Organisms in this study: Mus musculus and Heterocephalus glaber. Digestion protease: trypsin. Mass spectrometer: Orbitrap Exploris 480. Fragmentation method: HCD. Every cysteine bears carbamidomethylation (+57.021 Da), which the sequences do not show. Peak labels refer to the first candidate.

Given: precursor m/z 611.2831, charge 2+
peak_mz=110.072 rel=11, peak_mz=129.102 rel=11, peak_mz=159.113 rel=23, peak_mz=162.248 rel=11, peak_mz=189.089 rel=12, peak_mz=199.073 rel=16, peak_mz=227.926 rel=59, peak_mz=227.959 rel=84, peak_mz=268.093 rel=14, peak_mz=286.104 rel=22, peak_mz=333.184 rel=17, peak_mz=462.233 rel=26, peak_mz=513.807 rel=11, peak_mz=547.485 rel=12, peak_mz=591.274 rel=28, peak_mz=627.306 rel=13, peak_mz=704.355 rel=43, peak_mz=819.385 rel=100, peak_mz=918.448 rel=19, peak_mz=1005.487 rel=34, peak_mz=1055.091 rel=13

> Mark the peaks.
333.184 is y3+; 462.233 is y4+; 591.274 is y5+; 704.355 is y6+; 819.385 is y7+; 918.448 is y8+; 1005.487 is y9+; 199.073 is b2-H2O+; 286.104 is b3-H2O+; 189.089 is a2+

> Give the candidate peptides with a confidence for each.
DTSVDLEETGR
Reliability: 99%

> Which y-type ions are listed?
y3, y4, y5, y6, y7, y8 and y9.

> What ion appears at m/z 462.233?
The peak at m/z 462.233 is the ion y4+, which here means the last 4 residues (ETGR), charge 1+.